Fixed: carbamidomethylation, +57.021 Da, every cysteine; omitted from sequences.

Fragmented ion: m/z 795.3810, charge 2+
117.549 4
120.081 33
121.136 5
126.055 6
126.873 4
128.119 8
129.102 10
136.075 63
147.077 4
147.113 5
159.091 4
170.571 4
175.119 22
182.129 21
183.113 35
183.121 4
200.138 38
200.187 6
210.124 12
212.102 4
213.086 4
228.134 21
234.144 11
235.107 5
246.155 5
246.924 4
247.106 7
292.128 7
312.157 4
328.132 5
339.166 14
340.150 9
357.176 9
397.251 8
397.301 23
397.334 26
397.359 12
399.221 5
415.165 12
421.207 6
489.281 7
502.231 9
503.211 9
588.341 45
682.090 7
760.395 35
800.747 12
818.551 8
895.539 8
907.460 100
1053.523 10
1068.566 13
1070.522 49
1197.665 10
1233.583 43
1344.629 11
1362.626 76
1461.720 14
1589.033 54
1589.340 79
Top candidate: QVEYYFGDVNLSR (prob. 99%)
Calculated monoisotopic mass: 1588.7522 Da
Mass error: -3.0 ppm
Matched intensity: 56%
Cleavages seen: 8 of 12
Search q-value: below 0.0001
Protein: Lupus la ribonucleoprotein, putative (C4QIH2)
Organism: Schistosoma mansoni
Stretches of unproven order: Q1-V2, G7-D8, N10-S12
Ions assigned: {"120.08": "Imm-F", "136.08": "Imm-Y", "175.12": "y1", "200.14": "a2", "210.12": "b2-H2O", "228.13": "b2", "339.17": "b3-H2O", "340.15": "b3-NH3", "357.18": "b3", "489.28": "y4", "502.23": "b4-H2O", "503.21": "b4-NH3", "588.34": "y5", "760.40": "y7", "907.46": "y8", "1070.52": "y9", "1233.58": "y10", "1344.63": "y11-H2O", "1362.63": "y11"}

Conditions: Sample: Schistosoma mansoni. Experimental condition: material: esophageal fragment of adult worm; time: adult, 45 days after mouse infection. Proteolysis: trypsin. Which instrument? Q Exactive HF.